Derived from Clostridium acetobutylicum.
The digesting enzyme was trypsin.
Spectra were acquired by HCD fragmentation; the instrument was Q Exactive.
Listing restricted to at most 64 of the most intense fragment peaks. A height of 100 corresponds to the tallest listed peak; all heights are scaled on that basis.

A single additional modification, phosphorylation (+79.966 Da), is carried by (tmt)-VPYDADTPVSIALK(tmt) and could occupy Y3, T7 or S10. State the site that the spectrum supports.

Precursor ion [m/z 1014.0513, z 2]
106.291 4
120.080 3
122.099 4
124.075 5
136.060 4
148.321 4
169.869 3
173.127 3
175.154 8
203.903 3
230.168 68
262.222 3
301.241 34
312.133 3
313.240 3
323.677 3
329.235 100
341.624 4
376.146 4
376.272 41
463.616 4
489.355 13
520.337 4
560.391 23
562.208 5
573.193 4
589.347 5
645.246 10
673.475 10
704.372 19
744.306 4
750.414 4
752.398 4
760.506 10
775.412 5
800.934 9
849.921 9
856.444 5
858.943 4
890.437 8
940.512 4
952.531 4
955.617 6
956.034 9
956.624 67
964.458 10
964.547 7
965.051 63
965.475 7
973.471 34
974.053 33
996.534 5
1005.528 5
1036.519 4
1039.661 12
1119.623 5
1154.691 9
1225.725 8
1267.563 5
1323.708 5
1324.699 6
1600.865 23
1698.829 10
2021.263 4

So it is T7: (tmt)-VPYDADT(ph)PVSIALK(tmt). y5 at 760.506, y7 at 956.624 and b9 at 1267.563 will fit T7 but will not fit S10. On the basis of b4 at 704.372, b5 at 775.412 and b6 at 890.437, the site that fits is T7, not Y3.

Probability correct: 0.99
Fragment matches: y1 at 376.27, y2 at 489.36, y3 at 560.39, y4 at 673.48, y5 at 760.51, y7 at 956.62, y10 at 1323.71, y13 at 1698.83, y13 2+ at 849.92, b1 at 329.24, b3 at 589.35, b4 at 704.37, b5 at 775.41, b6 at 890.44, b9 at 1267.56, y8-H3PO4 at 1039.66, y8-H2O at 1119.62, y8-H3PO4 2+ at 520.34, y9-H3PO4 at 1154.69, y10-H3PO4 at 1225.73, y13-H3PO4 at 1600.87, y13-H3PO4 2+ at 800.93, b7-H3PO4 at 973.47, a1 at 301.24, parent-H3PO4 2+ at 965.05, parent-NH3 2+ at 1005.53, int PYD at 376.15, int PYDAD at 562.21, tag ion at 230.17